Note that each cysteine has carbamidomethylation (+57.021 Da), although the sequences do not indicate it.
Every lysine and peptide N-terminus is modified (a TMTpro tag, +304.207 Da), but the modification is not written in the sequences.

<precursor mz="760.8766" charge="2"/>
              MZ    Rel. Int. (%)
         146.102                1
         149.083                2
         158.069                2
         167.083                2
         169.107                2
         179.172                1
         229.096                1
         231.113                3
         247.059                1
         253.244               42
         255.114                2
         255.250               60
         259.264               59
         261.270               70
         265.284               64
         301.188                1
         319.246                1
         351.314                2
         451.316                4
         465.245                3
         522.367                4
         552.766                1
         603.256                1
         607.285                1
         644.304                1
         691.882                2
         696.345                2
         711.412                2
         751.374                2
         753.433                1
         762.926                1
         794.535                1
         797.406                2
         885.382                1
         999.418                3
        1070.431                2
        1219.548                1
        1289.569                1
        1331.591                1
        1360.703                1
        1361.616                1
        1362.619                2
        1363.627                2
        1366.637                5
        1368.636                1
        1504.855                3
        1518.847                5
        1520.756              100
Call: CMQCDAK
Estimated probability: 90%
Other possibilities: none in contention
PTMs: only the fixed ones
Calculated mass: 1519.7442 Da
Cleavages seen: 4 of 6
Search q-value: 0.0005
Fragment matches: 451.316 = y_1 +K | 522.367 = y_2 +A | 797.406 = y_4 +CD | 465.245 = b_1 +C | 999.418 = b_5 | 1070.431 = b_6 +A | 696.345 = a_3

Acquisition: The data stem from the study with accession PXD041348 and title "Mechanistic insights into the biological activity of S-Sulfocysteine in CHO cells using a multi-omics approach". The biological source of the sample is Cricetulus griseus. Recorded for this sample: run type: fraction series; strain: CHO-K1 GS; material: cells; extract: tryptic peptides, high pH reversed-phase fraction; fraction: fraction 3. Digest: trypsin. Spectrometer: timsTOF Pro.